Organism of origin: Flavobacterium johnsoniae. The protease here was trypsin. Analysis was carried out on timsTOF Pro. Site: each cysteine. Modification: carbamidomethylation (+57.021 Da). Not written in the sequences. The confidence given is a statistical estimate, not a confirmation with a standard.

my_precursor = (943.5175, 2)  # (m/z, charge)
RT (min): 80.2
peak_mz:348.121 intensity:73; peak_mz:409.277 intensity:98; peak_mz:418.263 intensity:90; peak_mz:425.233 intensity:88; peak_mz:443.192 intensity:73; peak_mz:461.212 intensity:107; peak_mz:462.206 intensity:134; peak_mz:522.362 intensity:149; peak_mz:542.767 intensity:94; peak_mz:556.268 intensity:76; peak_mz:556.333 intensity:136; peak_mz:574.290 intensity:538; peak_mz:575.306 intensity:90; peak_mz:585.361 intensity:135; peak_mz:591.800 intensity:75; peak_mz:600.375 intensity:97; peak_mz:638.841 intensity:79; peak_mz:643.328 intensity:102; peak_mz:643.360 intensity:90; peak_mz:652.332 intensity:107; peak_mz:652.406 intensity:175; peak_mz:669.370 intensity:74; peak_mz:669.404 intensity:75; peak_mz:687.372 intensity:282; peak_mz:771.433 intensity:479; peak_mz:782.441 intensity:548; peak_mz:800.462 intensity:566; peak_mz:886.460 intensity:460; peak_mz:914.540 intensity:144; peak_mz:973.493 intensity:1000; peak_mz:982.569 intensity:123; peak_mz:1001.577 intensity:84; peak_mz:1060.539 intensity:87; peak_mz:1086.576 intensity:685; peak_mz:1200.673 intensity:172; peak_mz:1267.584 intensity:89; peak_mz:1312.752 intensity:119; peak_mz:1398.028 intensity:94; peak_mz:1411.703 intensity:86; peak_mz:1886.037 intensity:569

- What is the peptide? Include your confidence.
  IMESILLISDPVLEGTR
Est. probability: 0.99

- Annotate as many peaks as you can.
  973.493 is y(9), 1086.576 is y(10), 1886.037 is precursor, 800.462 is b(7), 782.441 is b(7)-H2O, 574.290 is b(5), 771.433 is y(7), 886.460 is y(8), 687.372 is b(6), 982.569 is b(9)-H2O, 1312.752 is y(12), 575.306 is y(5), 669.370 is b(6)-H2O, 348.121 is int(MES), 443.192 is b(4)-H2O

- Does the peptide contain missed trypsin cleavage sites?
  None present.